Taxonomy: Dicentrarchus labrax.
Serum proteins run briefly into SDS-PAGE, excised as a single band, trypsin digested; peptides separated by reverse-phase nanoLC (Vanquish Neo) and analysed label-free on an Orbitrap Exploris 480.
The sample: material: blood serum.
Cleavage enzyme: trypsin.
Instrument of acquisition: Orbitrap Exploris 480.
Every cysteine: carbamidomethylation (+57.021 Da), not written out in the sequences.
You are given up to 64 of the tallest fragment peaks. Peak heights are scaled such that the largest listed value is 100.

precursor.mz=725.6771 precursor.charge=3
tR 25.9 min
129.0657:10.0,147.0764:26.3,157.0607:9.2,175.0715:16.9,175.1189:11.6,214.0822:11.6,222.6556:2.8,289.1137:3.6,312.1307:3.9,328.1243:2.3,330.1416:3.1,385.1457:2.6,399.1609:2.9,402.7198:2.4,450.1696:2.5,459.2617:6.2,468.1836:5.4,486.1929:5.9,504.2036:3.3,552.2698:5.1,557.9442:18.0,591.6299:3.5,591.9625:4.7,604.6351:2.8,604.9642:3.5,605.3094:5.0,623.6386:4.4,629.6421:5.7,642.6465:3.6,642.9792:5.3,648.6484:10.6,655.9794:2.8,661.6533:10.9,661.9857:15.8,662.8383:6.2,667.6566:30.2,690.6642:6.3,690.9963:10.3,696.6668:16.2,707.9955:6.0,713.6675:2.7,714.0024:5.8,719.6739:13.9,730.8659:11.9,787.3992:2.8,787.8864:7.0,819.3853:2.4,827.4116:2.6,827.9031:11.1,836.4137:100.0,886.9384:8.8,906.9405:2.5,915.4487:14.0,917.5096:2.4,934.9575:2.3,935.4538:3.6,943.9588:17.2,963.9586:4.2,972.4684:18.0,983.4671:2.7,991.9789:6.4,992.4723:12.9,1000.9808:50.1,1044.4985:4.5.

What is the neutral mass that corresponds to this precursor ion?
Multiplying (m/z − 1.00728) by 3 gives a neutral mass of 2174.009 Da.

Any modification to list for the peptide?
Nope.

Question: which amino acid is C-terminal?
R, that is, arginine.

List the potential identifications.
SSGGGGTPNHNYELSGSELRR (prob. 0.99)

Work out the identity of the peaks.
175.1189 (y1), 222.6556 (y3(2+)), 402.7198 (y7(2+)), 917.5096 (y8), 459.2617 (y8(2+)), 605.3094 (y10(2+)), 730.8659 (y12(2+)), 787.8864 (y13(2+)), 836.4137 (y14(2+)), 886.9384 (y15(2+)), 915.4487 (y16(2+)), 943.9588 (y17(2+)), 972.4684 (y18(2+)), 648.6484 (y18(3+)), 1000.9808 (y19(2+)), 667.6566 (y19(3+)), 1044.4985 (y20(2+)), 696.6668 (y20(3+)), 175.0715 (b2), 289.1137 (b4), 504.2036 (b7), 787.3992 (y7-NH3), 827.4116 (y14-H2O(2+)), 827.9031 (y14-NH3(2+)), 906.9405 (y16-NH3(2+)), 934.9575 (y17-H2O(2+)), 935.4538 (y17-NH3(2+)), 963.9586 (y18-NH3(2+)), 991.9789 (y19-H2O(2+)), 992.4723 (y19-NH3(2+)), 157.0607 (b2-H2O), 214.0822 (b3-H2O), 328.1243 (b5-H2O), 385.1457 (b6-H2O), 486.1929 (b7-H2O), 147.0764 (a2), 719.6739 (precursor-H2O(3+))